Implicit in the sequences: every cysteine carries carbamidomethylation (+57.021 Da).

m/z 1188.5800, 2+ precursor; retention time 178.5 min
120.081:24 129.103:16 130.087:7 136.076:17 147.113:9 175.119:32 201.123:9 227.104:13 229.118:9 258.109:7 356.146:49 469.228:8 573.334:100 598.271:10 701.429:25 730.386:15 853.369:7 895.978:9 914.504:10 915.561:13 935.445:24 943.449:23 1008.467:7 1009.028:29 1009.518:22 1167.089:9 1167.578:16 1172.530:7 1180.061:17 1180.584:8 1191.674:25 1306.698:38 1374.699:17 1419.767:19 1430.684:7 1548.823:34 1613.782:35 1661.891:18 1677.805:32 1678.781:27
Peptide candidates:
1. [Carbamyl]-DSNPEEIEIDFETLKPSTLR	99%
Modifications: carbamylation on the N-terminus
Matched intensity: 55%
Source protein: Bromodomain-containing protein 2 (BRD2, P25440)
Residues: 678-697
Taxon: Homo sapiens
Neutral mass: 2375.145 Da
Annotated peaks:
120.081 24 F immonium
129.103 16 ?
130.087 7 ?
136.076 17 ?
147.113 9 ?
175.119 32 y1
201.123 9 ID-CO internal
227.104 13 PE internal
229.118 9 ID internal
258.109 7 ?
356.146 49 PEE internal
469.228 8 PEEI internal
573.334 100 y5
598.271 10 PEEIE internal
701.429 25 y6
730.386 15 ?
853.369 7 ?
895.978 9 y15(2+)
914.504 10 ?
915.561 13 y8
935.445 24 ?
943.449 23 ?
1008.467 7 ?
1009.028 29 y17(2+)
1009.518 22 ?
1167.089 9 ?
1167.578 16 ?
1172.530 7 ?
1180.061 17 prec-NH3(2+)
1180.584 8 ?
1191.674 25 y10
1306.698 38 y11
1374.699 17 ?
1419.767 19 ?
1430.684 7 ?
1548.823 34 y13
1613.782 35 ?
1661.891 18 ?
1677.805 32 ?
1678.781 27 ?

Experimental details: The sample material stems from Homo sapiens. Recorded for this sample: run type: fraction series; strain: HEK293; material: cells; dose: 250 µg peptide; fraction: 01. Peptides were produced with trypsin as the protease. Tandem mass spectra were obtained by HCD.